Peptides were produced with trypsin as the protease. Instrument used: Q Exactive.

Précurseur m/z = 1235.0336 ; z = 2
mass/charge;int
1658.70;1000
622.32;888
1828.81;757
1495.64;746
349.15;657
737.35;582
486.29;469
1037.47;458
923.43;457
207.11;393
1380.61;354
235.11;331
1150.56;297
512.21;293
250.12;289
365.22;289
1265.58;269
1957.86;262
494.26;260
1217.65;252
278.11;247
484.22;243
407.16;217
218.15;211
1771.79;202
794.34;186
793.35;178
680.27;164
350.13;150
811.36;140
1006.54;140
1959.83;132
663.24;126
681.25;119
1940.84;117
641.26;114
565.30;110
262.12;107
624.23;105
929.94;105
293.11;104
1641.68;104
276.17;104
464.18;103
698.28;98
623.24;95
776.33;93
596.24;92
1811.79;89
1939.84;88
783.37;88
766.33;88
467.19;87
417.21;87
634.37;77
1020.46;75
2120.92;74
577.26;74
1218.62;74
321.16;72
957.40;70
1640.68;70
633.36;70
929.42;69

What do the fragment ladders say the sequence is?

The precursor at m/z 1235.0336, charge 2+, has a neutral mass of 2468.053 Da.

y ladder as read from the C-terminus, with water plus a proton (19.018) as the base:
y2 218.15: +199.13 = tentatively A + K, order unknown
y3 365.22: +147.07 = F
y4 494.26: +129.04 = E
y5 565.30: +71.04 = A
y6 622.32: +57.02 = G
y7 737.35: +115.03 = D
y8 923.43: +186.08 = W
y9 1037.47: +114.04 = N
y10 1150.56: +113.09 = L/I
y11 1265.58: +115.02 = D
y12 1380.61: +115.03 = D
y13 1495.64: +115.03 = D
y14 1658.70: +163.06 = Y
y15 1771.79: +113.09 = L/I
y16 1828.81: +57.02 = G
y17 1957.86: +129.05 = E
y18 2120.92: +163.06 = Y
From the last y ion to the whole peptide (MH+): 348.14 = a gap of unknown composition

Series: b; read from: N-terminus; start: a proton (1.007):
b2 235.11: +234.10 = tentatively A + Y, or F + S, or H + P, order unknown
b3 349.15: +114.04 = N
b4 512.21: +163.06 = Y
b5 641.26: +129.05 = E
b6 698.28: +57.02 = G
b7 811.36: +113.08 = L/I

What the steps support is [234.10 Da]NYEGLYDDDLNWDGAEF[199.13 Da]; they leave the rest open. L = Leu or Ile.

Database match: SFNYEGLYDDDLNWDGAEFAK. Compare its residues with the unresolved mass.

Gap 234.10 -> SF (234.100)
Gap 199.13 -> AK (199.132)
Peptide mass: 2468.044 Da (calculated).

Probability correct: 99%
Fragment ions: 207.11 -> a2, 218.15 -> y2, 235.11 -> b2, 250.12 -> int(NY-CO), 262.12 -> int(FN), 278.11 -> int(NY), 293.11 -> int(YE), 321.16 -> a3, 349.15 -> b3, 350.13 -> int(YEG), 365.22 -> y3, 407.16 -> int(NYE), 464.18 -> int(NYEG), 484.22 -> a4, 494.26 -> y4, 512.21 -> b4, 565.30 -> y5, 622.32 -> y6, 624.23 -> b5-NH3, 641.26 -> b5, 680.27 -> b6-H2O, 681.25 -> b6-NH3, 698.28 -> b6, 737.35 -> y7, 783.37 -> a7, 793.35 -> b7-H2O, 794.34 -> b7-NH3, 811.36 -> b7, 923.43 -> y8, 957.40 -> b8-NH3, 1037.47 -> y9, 1150.56 -> y10, 1265.58 -> y11, 1380.61 -> y12, 1495.64 -> y13, 1640.68 -> y14-H2O, 1641.68 -> y14-NH3, 1658.70 -> y14, 1771.79 -> y15, 1811.79 -> y16-NH3, 1828.81 -> y16, 1939.84 -> y17-H2O, 1940.84 -> y17-H2O iso1, 1957.86 -> y17, 2120.92 -> y18